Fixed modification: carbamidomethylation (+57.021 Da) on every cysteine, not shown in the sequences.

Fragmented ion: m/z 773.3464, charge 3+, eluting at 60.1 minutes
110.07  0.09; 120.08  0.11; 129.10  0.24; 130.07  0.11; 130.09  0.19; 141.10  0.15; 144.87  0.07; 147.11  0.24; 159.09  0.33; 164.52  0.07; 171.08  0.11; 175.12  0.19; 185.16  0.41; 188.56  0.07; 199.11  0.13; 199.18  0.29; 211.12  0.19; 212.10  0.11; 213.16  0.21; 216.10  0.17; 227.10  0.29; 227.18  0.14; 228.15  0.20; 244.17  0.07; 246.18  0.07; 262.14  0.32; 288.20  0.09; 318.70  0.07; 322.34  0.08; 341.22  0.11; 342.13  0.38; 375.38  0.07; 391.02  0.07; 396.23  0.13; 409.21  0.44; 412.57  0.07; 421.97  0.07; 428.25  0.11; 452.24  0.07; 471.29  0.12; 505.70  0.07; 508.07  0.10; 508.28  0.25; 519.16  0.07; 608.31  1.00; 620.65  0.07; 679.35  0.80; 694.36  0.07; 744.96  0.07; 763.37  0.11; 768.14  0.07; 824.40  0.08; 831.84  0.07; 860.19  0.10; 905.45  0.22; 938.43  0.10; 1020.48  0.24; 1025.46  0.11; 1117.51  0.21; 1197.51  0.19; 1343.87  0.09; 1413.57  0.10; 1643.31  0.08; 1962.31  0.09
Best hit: ARPAPDAPEDTGDSDEWVFDK (confidence 0.99)
Modifications: none; Monoisotopic mass: 2317.0135 Da; Matched intensity: 58%; Cleavages seen: 14 of 20; Protein match: Myosin-binding protein C, cardiac-type (MYBPC3, Q14896); Residues: 695-715; Neutral mass: 2317.017 Da
Labelled peaks:
immonium F: 120.08
y1-H2O: 129.10
y1-NH3: 130.09
y1: 147.11
immonium W: 159.09
internal PE-CO: 199.11
b2-NH3: 211.12
internal PE: 227.10
b2: 228.15
y2: 262.14
internal PED: 342.13
b4: 396.23
y3: 409.21
y4: 508.28
b6: 608.31
b7: 679.35
y5: 694.36
b9: 905.45
y7: 938.43
b10: 1020.48
y8: 1025.46
y10: 1197.51
y12: 1413.57

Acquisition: The sample was taken from Homo sapiens. Experimental condition: clinical group: histologically normal; time: adult; material: heart; extract: basic reversed-phase peptide fractionation; method: basic reversed-phase fractionation, LTQ Orbitrap Elite; fraction: 20. Dissociation method: HCD.